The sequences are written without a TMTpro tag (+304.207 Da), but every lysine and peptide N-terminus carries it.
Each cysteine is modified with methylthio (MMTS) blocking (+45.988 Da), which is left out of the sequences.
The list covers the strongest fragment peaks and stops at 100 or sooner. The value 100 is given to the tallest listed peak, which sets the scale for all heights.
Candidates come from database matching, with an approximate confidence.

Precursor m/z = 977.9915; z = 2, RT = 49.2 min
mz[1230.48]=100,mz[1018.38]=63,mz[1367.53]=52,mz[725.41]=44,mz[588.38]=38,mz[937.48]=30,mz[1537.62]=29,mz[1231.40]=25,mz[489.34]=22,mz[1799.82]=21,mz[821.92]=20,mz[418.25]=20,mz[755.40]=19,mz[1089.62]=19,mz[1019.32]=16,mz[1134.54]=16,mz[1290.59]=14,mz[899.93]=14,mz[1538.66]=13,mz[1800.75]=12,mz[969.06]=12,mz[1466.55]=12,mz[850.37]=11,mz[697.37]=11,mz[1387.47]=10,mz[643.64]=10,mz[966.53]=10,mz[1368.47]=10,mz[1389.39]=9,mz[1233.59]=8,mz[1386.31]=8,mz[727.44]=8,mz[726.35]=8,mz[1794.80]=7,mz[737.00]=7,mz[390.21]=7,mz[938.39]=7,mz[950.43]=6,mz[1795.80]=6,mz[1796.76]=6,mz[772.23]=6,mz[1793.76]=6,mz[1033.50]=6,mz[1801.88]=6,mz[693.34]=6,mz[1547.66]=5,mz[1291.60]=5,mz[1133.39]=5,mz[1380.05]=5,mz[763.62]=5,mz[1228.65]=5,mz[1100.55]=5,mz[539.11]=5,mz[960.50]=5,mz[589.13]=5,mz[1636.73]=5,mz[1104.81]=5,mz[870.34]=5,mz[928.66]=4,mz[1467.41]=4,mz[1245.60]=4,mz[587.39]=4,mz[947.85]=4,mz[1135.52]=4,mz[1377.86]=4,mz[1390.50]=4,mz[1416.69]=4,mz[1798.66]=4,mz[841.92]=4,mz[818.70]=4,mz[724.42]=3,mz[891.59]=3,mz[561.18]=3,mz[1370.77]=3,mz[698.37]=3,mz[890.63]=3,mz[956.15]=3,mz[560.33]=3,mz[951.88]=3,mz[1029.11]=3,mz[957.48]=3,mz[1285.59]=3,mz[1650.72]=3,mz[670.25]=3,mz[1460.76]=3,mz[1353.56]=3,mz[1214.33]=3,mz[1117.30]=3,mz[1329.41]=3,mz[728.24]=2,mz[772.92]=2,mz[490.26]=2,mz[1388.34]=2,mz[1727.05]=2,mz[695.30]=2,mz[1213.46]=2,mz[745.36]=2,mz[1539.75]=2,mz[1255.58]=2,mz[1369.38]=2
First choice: IAVHPDYQGMGYGSR - 0.99
Mods: only the fixed ones | Elemental formula: C80[13C]7H132N22[15N]2O25S | Error: -0.4 ppm | Matched intensity: 58% | Bonds covered: 11 of 14 | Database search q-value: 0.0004 | Source protein: RNA cytidine acetyltransferase (NAT10, Q9H0A0) | Organism: Homo sapiens | Order not fixed by the main ion series: G11-Y12, G13-R15
Fragment assignments:
* 390.21 = a1
* 418.25 = b1
* 489.34 = b2
* 490.26 = b2 isotope
* 539.11 = y5
* 560.33 = a3
* 588.38 = b3
* 670.25 = y6
* 697.37 = a4
* 725.41 = b4
* 726.35 = b4 isotope
* 727.44 = y7
* 937.48 = b6
* 938.39 = b6 isotope
* 969.06 = p-H2O++
* 1018.38 = y9
* 1019.32 = y9 isotope
* 1100.55 = b7
* 1133.39 = y10
* 1213.46 = y11-NH3
* 1228.65 = b8
* 1230.48 = y11
* 1231.40 = y11 isotope
* 1285.59 = b9
* 1367.53 = y12
* 1368.47 = y12 isotope
* 1416.69 = b10
* 1466.55 = y13
* 1467.41 = y13 isotope
* 1537.62 = y14
* 1538.66 = y14 isotope
* 1636.73 = b12

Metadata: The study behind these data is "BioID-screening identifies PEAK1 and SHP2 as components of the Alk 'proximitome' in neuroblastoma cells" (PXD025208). The analysed material came from Homo sapiens. Recorded for this sample: strain: neuroblastoma cell line expressing inducible ALK-BirA*; material: cells; extract: streptavidin pull-down of biotinylated proteins. The protease used was trypsin. Tandem mass spectra were obtained on Orbitrap Fusion Lumos by means of CID fragmentation. Fragment masses are of low resolution, good to about 0.5 m/z.